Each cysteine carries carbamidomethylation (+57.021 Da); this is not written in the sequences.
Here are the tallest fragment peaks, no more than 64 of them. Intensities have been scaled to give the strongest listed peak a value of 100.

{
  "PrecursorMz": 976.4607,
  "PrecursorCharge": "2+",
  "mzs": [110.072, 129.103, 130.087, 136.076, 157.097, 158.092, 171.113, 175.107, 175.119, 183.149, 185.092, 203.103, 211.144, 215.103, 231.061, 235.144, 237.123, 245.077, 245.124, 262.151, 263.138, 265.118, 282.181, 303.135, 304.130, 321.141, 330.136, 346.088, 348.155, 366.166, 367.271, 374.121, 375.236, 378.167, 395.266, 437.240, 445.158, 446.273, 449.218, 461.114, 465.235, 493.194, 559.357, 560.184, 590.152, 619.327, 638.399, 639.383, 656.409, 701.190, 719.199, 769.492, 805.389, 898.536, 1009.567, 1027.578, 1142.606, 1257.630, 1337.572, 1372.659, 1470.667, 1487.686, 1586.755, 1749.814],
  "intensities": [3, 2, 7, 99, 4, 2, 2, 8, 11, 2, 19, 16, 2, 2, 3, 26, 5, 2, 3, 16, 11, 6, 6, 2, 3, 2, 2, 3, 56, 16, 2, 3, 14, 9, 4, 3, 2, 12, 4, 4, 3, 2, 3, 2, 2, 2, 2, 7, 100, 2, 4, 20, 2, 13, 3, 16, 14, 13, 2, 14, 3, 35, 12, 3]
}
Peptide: TTYVDDDDEEIPLALSR (prob. 0.99)
Modifications: none; Chemical formula: C83H130N20O34; Monoisotopic mass: 1950.9058 Da; Matched intensity: 93%; Bonds covered: 15 of 16; Precursor neutral mass: 1950.907 Da; Residues the ladder does not order: none
Ion assignments: 656.41 is y6, 136.08 is Imm-Y, 348.16 is b3-18, 1487.69 is y13, 235.14 is int(YV-28), 769.49 is y7, 185.09 is b2-18, 203.10 is b2, 1027.58 is y9, 262.15 is y2, 366.17 is b3, 375.24 is y3, 1142.61 is y10, 1372.66 is y12, 898.54 is y8, 1257.63 is y11, 446.27 is y4, 1586.76 is y14, 175.12 is y1, 263.14 is int(YV), 378.17 is int(YVD), 175.11 is a2, 639.38 is y6-17, 282.18 is int(PLA), 265.12 is int(TY), 237.12 is int(TY-28), 461.11 is int(DDDD), 395.27 is int(IPLA), 559.36 is y5, 346.09 is int(DDD), 437.24 is a4, 1749.81 is y15, 465.24 is b4, 231.06 is int(DD), 1470.67 is y13-17, 374.12 is int(DEE), 1009.57 is y9-18, 245.12 is y2-17, 211.14 is int(IP), 493.19 is int(YVDD), 245.08 is int(DE), 638.40 is y6-18, 445.16 is int(VDDD), 215.10 is int(VD), 158.09 is y1-17, 183.15 is int(IP-28)

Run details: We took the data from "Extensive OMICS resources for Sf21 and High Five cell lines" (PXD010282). Species in the dataset: Spodoptera frugiperda and Trichoplusia ni. Proteins were proteolysed with trypsin. Note that fragments of known charge are reported as if singly charged.